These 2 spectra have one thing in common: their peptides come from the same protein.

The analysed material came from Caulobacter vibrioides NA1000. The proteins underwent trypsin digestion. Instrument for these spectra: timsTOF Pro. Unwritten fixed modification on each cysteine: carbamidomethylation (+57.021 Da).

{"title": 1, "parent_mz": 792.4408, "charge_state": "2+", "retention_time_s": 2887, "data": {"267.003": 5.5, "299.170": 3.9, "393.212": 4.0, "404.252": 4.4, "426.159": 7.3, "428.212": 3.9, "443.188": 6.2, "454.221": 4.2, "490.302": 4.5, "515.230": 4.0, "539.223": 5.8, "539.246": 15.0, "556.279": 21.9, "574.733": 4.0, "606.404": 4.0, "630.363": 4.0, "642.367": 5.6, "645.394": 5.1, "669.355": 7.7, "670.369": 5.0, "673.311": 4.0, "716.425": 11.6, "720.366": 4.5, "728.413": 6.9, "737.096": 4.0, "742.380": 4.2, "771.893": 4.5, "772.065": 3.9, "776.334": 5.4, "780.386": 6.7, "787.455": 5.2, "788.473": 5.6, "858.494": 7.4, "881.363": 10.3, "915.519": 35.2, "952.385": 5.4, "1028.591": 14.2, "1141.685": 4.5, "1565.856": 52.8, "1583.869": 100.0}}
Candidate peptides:
  QEGGALIGAAAGALLGSK | confident
Fragment ions:
| m/z | ion |
|---|---|
| 1583.869 | precursor |
| 915.519 | y11 |
| 556.279 | b6 |
| 539.246 | b6-NH3 |
| 1028.591 | y12 |
| 716.425 | y8 |
| 669.355 | b7 |
| 858.494 | y10 |
| 426.159 | b5-NH3 |
| 728.413 | y17(2+) |
| 780.386 | b9-NH3 |
| 443.188 | b5 |
| 787.455 | y9 |
| 645.394 | y7 |
| 1141.685 | y13 |
| 404.252 | y4 |
| 299.170 | int GGAL |

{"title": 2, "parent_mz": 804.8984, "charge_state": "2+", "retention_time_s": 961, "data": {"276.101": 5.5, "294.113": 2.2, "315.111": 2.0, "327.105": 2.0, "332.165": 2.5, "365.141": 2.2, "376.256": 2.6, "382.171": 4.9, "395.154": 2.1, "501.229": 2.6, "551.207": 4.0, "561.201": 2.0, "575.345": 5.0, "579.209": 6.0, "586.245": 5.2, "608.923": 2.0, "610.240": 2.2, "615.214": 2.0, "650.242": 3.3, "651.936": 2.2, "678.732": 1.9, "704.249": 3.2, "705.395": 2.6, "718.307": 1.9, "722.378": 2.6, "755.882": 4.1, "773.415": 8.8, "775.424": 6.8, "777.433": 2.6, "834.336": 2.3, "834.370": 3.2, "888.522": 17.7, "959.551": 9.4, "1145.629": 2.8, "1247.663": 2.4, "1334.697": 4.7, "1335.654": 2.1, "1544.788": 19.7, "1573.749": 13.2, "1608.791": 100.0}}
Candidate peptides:
  M[+15.9949]QSTDAALAEQATKK | confident
Fragment ions:
| m/z | ion |
|---|---|
| 1608.791 | precursor |
| 888.522 | y8 |
| 959.551 | y9 |
| 775.424 | y7 |
| 579.209 | b5 |
| 276.101 | b2 |
| 586.245 | b6-CH4SO |
| 575.345 | y5 |
| 650.242 | b6 |
| 704.249 | b7-NH3 |
| 834.370 | b8 |
| 1145.629 | y11 |
| 722.378 | y14-H2O(2+) |
| 376.256 | y3 |
| 561.201 | b5-H2O |

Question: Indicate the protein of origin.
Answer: 17 kDa surface antigen (CCNA_00359, A0A0H3C5P3).

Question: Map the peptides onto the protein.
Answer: QEGGALIGAAAGALLGSK (49-66), MQSTDAALAEQATKK (94-108).

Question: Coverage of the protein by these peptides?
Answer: Coverage: 33 of 265 residues, 12%.